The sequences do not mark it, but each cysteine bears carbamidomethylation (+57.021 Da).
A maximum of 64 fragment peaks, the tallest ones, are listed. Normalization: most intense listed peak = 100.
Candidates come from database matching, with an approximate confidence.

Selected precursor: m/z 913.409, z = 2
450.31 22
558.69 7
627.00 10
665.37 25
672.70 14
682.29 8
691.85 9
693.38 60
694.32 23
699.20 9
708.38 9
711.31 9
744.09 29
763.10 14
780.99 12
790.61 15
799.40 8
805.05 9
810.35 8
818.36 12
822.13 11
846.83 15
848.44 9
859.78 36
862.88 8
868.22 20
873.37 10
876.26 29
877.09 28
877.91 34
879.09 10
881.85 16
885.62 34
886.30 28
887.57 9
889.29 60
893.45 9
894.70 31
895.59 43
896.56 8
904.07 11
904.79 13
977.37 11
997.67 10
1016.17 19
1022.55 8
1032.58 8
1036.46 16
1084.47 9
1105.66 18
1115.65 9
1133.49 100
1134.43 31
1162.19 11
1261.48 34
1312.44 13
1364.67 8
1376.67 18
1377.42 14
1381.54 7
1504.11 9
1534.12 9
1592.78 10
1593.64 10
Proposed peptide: (pyro)-QVESEHPSEGVVDSESK (99%)
Modifications: cyclisation to pyroglutamate on the N-terminus
Monoisotopic mass: 1824.8014 Da
Share of listed intensity explained: 34%
Cleavages seen: 6 of 16
Source protein: protein-disulfide reductase (KP509_32G016200, A0A8T2QR32)
Species: Ceratopteris richardii
Observed mass: 1824.803 Da
Fragment ions: 450.31 is y4 | 665.37 is a6 | 693.38 is b6 | 694.32 is b6+i | 744.09 is y14^2 | 799.40 is y15-H2O^2 | 1036.46 is y10 | 1133.49 is y11 | 1134.43 is y11+i | 1261.48 is b12 | 1376.67 is b13 | 1381.54 is y13-H2O | 1592.78 is b15 | 1593.64 is b15+i

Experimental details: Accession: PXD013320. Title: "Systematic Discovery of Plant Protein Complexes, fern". Sampled organism(s): Ceratopteris richardii. The sample: run type: fraction series; material: frond extract; extract: native extract, size exclusion chromatography. Enzymatic digestion was performed using trypsin. Acquired on Orbitrap Fusion. MS2 resolution: low (0.5 m/z tolerance).